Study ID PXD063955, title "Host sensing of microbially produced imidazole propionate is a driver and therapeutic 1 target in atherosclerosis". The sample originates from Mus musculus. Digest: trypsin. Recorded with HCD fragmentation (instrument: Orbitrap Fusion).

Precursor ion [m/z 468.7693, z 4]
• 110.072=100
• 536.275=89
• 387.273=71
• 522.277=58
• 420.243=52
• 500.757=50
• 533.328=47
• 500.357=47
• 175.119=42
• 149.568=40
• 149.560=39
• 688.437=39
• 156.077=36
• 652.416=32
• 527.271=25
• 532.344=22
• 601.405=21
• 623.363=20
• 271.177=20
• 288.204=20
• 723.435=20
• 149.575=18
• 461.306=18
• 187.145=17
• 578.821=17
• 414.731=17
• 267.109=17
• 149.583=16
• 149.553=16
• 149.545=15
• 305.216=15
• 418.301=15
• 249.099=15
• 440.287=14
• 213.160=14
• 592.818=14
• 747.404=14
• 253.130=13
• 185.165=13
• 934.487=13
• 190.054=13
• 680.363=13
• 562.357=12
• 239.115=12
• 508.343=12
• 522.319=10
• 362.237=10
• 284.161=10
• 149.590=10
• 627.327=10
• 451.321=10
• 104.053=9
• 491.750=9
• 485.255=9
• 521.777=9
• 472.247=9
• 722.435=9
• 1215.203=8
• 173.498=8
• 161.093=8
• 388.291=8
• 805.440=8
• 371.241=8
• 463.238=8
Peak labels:
mz,ion
175.12,y1+ +R
288.20,y2+ +L
387.27,y3+ +V
500.36,y4+ +I
601.41,y5+ +T
688.44,y6+ +S
267.11,b2+ +HE
414.73,b4++ +K(tmtpro)E
472.25,b5++ +D
500.76,b6++ +G
536.28,b7++ +A
592.82,b8++ +I
271.18,y2-NH3+
578.82,y11-NH3++
249.10,b2-H2O+
463.24,b5-H2O++
491.75,b6-H2O++
527.27,b7-H2O++
627.33,b9-H2O++
239.12,a2+
185.17,internal-IV-CO
213.16,internal-IV
562.36,internal-EK(tmtpro)
110.07,imm H
305.22,whole tag
First choice: HEK(tmtpro)EDGAISTIVLR
Certainty: 0.99
Modified residues: a TMTpro tag on K3; Molecular formula: C75[13C]7H139N21[15N]2O26; Monoisotopic mass: 1871.0437 Da; Intensity explained: 50%; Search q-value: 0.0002; Neutral mass: 1871.048 Da